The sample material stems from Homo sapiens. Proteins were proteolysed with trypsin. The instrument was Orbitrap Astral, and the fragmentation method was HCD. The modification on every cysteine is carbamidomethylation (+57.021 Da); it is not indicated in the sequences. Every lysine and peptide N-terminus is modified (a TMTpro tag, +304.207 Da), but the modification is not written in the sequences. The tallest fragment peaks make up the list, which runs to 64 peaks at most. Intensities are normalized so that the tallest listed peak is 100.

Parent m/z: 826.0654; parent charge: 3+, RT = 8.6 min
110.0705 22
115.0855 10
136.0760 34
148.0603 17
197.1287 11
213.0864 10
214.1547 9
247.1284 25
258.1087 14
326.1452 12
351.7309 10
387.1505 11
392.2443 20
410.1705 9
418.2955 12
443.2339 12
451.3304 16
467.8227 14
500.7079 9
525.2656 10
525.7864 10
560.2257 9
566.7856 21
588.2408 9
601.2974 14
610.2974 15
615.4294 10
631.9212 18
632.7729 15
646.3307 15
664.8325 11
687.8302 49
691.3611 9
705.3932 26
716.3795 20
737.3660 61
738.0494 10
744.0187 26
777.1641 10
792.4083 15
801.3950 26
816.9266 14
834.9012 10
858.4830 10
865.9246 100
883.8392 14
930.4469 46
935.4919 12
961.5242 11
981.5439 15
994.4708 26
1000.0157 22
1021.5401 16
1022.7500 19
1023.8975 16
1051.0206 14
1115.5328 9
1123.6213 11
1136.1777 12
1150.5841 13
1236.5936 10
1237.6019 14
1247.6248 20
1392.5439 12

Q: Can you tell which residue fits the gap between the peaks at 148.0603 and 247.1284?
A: The two peaks differ by 99.0681; this matches valine (V), residue mass 99.0684.

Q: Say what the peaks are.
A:
110.0705  imm H
136.0760  imm Y
148.0603  y1
247.1284  y2
258.1087  internal QE
326.1452  internal TSH
387.1505  internal QEE
392.2443  b1
687.8302  b9^2
705.3932  b4-H2O
737.3660  b10^2
792.4083  b11-H2O^2
801.3950  b11^2
865.9246  b12^2
930.4469  b13^2
994.4708  b14^2
1051.0206  b15^2
1115.5328  b16^2
1150.5841  b7
1237.6019  b8

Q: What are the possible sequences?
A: SFPSYYTSHVQEEQIEVE (firm, 99%)

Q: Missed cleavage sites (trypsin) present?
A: There are none.

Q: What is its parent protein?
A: Neurofilament light polypeptide (NEFL, P07196), residues 438 to 455.